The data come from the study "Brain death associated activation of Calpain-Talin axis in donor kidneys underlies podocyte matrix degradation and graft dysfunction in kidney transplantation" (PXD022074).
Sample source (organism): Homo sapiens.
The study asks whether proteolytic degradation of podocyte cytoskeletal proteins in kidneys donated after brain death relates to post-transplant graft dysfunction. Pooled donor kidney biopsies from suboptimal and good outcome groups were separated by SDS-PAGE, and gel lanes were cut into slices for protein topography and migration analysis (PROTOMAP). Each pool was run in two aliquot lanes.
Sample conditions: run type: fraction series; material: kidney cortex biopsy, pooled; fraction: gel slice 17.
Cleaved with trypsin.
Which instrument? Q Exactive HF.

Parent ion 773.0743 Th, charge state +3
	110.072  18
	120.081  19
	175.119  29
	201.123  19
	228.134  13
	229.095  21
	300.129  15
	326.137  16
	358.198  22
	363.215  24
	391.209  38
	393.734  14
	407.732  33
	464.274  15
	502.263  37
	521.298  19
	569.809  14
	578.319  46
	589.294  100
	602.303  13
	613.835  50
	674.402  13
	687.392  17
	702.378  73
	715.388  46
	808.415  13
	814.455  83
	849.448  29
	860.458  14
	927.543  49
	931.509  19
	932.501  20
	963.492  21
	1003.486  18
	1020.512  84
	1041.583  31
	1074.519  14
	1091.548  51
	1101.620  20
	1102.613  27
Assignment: [+26.0157]-VAGHPNIVINNAAGNFISPTER
Confidence: likely, 70%
Close rivals: anything else, unlikely, 30%
Measured neutral mass: 2316.201 Da
Fragment ions: 175.119 y1; 502.263 y4; 589.294 y5; 702.378 y6; 849.448 y7; 963.492 y8; 1020.512 y9; 1091.548 y10; 391.209 b4; 602.303 b6; 715.388 b7; 358.198 b7(2+); 814.455 b8; 407.732 b8(2+); 927.543 b9; 464.274 b9(2+); 1041.583 b10; 521.298 b10(2+); 578.319 b11(2+); 613.835 b12(2+); 808.415 b16(2+); 1003.486 y9-NH3; 1074.519 y10-NH3; 569.809 b11-NH3(2+); 363.215 a4; 687.392 a7; 201.123 int IS; 228.134 int NI; 229.095 int NN; 300.129 int NNA; 110.072 Imm-H; 120.081 Imm-F